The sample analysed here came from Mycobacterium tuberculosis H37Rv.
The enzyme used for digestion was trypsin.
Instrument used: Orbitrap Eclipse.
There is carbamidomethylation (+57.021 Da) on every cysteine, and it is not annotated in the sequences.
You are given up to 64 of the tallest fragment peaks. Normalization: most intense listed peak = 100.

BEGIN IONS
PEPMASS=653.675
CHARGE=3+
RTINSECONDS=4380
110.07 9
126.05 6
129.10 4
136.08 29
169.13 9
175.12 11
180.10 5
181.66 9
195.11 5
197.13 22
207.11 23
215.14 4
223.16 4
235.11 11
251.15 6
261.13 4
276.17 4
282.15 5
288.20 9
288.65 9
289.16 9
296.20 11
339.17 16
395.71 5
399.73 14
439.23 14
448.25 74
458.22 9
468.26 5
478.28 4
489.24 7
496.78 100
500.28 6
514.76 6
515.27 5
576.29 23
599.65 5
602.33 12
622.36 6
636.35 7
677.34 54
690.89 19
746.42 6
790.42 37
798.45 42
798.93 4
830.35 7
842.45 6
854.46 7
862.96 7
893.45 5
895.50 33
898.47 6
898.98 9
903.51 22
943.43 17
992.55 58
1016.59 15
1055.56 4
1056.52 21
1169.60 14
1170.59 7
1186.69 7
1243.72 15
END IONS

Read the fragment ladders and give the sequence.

Since the precursor at m/z 653.675 has charge 3+, its neutral mass is 1958.003 Da.

y ions in order from the C-terminus, measured from water plus a proton (19.018):
y1 175.12: +156.10 = R
y2 276.17: +101.05 = T
y3 439.23: +163.06 = Y
y4 576.29: +137.06 = H
y5 677.34: +101.05 = T
y6 790.42: +113.08 = L/I
y7 903.51: +113.09 = L/I
y8 1016.59: +113.08 = L/I
y10 1186.69: +170.10 = tentatively A + V, or G + L/I, order unknown
y11 1243.72: +57.03 = G
What is left from the last y ion to MH+: 715.29 = a gap (residues unknown)

From the N-terminus, the b series, with one proton (1.007) as its origin:
b2 235.11: +234.10 = tentatively A + Y, or F + S, or H + P, order unknown
b ion 830.35: +595.24 = a gap (residues unknown)
b ion 943.43: +113.08 = L/I
b ion 1056.52: +113.09 = L/I
b ion 1169.60: +113.08 = L/I

Given the precursor mass, the b ion at 235.11 and the y ion at 1243.72 break bonds that are 481.19 apart: a gap (residues unknown)
Given the precursor mass, the b ion at 830.35 and the y ion at 1186.69 break bonds that are 57.02 apart: G

What the steps support is {234.10}{481.19}GGLLLLTHYTR; they leave the rest open. L = Leu or Ile.

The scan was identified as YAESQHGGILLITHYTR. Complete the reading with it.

234.10: YA, 234.100 by calculation
481.19: ESQH, 481.192 by calculation
The whole peptide comes to 1958.001 Da, against 1958.003 measured.

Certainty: 0.99
Fragment annotation:
m/z 677.34: y5
m/z 790.42: y6
m/z 136.08: Imm-Y
m/z 207.11: a2
m/z 576.29: y4
m/z 903.51: y7
m/z 1056.52: b10
m/z 690.89: y12++
m/z 943.43: b9
m/z 339.17: y5++
m/z 1243.72: y11
m/z 1016.59: y8
m/z 1169.60: b11
m/z 439.23: y3
m/z 175.12: y1
m/z 235.11: b2
m/z 110.07: Imm-H
m/z 288.65: y4++
m/z 830.35: b8
m/z 862.96: y15++
m/z 1186.69: y10
m/z 500.28: y8-NH3++
m/z 622.36: y11++
m/z 395.71: y6++
m/z 276.17: y2
Likely co-fragmented peptide: LTVPPPVIAENR/2 at m/z 653.38, with b2 215.14, y2 289.16, y4 489.24, y5 602.33, y7 798.45, y8 895.50, y9 992.55